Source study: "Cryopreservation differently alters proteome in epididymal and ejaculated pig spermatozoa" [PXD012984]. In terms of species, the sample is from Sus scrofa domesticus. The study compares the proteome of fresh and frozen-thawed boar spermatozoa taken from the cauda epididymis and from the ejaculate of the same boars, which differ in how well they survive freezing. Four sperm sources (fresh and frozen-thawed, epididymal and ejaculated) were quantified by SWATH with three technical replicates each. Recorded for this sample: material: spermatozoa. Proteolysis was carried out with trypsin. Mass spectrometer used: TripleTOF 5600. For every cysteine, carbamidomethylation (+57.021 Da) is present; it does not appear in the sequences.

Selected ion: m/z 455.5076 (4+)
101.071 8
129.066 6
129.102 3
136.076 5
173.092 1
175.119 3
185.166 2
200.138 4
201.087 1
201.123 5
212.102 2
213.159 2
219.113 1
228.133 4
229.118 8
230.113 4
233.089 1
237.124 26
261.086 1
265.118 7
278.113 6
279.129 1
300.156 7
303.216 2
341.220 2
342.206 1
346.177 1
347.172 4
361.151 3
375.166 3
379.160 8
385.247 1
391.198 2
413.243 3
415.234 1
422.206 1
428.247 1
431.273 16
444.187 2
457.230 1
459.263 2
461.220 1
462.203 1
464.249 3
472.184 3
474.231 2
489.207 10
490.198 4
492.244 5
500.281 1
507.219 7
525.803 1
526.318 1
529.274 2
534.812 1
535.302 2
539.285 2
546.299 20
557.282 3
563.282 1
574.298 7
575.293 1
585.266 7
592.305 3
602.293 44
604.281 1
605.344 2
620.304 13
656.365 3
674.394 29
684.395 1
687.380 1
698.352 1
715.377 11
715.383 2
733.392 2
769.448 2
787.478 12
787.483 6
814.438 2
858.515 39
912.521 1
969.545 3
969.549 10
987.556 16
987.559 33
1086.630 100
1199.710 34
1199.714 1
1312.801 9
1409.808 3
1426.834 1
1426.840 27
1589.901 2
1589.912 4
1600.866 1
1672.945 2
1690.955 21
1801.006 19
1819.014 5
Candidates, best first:
1. GATYNIIVEALKDQKR (prob. 0.99)
PTMs: none | Precursor mass error: +0.7 ppm | Matched intensity: 82% | Measured neutral mass: 1818.001 Da
Annotated peaks: 101.071 a2, 129.066 b2, 136.076 immonium Y, 173.092 internal AT, 175.119 y1, 185.166 internal IV-CO, 200.138 internal NI-CO, 201.087 internal EA, 201.123 internal VE-CO, 212.102 b3-H2O, 213.159 internal IV, 228.133 internal NI, 229.118 internal VE, 230.113 b3, 237.124 internal TY-CO, 265.118 internal TY, 278.113 internal YN, 300.156 internal VEA, 303.216 y2, 341.220 internal NII, 361.151 internal TYN-H2O, 375.166 b4-H2O, 379.160 internal TYN, 391.198 internal YNI, 413.243 internal IVEA, 431.273 y3, 489.207 b5-H2O, 490.198 b5-NH3, 492.244 internal TYNI, 500.281 internal KDQK, 507.219 b5, 529.274 y4-NH3, 534.812 y9-H2O^2, 535.302 y9-NH3^2, 546.299 y4, 592.305 a6, 602.293 b6-H2O, 620.304 b6, 674.394 y5, 715.377 b7-H2O, 733.392 b7, 787.478 y6, 814.438 b8-H2O, 858.515 y7, 969.549 y8-H2O, 987.559 y8, 1086.630 y9, 1199.710 y10, 1312.801 y11, 1409.808 y12-NH3, 1426.840 y12, 1589.901 y13, 1672.945 y14-H2O, 1690.955 y14, 1819.014 precursor